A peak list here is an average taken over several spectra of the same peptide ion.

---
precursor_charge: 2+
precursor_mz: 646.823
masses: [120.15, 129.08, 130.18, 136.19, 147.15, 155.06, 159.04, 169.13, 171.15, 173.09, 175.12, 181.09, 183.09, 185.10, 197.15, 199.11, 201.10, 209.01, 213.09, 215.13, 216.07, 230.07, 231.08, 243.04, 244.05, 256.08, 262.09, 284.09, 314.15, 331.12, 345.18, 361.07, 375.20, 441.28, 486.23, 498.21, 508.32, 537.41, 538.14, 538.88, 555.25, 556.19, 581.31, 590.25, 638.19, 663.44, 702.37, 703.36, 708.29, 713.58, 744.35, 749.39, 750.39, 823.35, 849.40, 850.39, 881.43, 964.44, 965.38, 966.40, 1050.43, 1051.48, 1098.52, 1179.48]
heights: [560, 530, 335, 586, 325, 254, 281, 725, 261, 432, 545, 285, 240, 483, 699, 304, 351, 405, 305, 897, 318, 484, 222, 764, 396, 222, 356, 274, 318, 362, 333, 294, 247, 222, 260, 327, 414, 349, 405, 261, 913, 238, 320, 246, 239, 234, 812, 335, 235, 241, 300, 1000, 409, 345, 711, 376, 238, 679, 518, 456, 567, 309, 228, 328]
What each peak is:
- y1 +R, 175.12
- y2 +S, 262.09
- y3 +V, 361.07
- y4 +H, 498.21
- y5 +G, 555.25
- y6 +F, 702.37
- y7 +F, 849.40
- y8 +D, 964.44
- y10 +SQ, 1179.48
- y10^2, 590.25
- b2 +LS, 201.10
- b2-H2O, 183.09
- a2, 173.09
- immonium F, 120.15
- y5 M+1, 556.19
- y6 M+1, 703.36
- y7 M+1, 850.39
- y8 M+1, 965.38
Match: LSQDFFGHVSR
Reliability: 99%
Chemical formula: C58H85N17O17 | Monoisotopic mass: 1291.6309 Da | Explained intensity: 32% | Cleavages seen: 10 of 10 | Order not fixed by the main ion series: none

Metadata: This sample is of Zea mays origin. Fragmented by HCD. Expect fragment mass errors of up to 0.5 m/z.